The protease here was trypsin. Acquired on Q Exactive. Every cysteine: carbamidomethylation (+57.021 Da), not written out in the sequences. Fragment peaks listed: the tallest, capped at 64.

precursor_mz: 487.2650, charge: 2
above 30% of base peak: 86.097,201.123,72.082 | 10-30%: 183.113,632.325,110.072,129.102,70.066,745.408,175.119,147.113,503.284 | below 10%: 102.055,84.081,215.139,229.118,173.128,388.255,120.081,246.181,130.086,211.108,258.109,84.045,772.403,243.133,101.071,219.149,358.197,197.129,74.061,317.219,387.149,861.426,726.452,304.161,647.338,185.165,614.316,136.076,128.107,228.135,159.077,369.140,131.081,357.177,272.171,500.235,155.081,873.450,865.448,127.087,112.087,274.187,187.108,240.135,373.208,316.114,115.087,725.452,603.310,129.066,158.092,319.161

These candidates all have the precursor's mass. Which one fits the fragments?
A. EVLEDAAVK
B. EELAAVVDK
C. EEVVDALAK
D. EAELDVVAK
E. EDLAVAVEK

A, peptide EVLEDAAVK. For the b and y ions, the match counts are 9 for A, 1 for B, 1 for C, 2 for D and 1 for E.

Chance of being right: 0.99
Fragment annotation:
72.082  V immonium
84.045  E-H2O immonium
84.081  K-NH3 immonium
86.097  L/I immonium
102.055  a1
129.102  y1-H2O
130.086  y1-NH3
147.113  y1
201.123  a2
211.108  b2-H2O
215.139  LE-CO internal
229.118  b2
243.133  LE internal
246.181  y2
258.109  DAA internal
316.114  EDA internal
317.219  y3
357.177  DAAV internal
373.208  y7++
387.149  EDAA internal
388.255  y4
503.284  y5
614.316  y6-H2O
632.325  y6
745.408  y7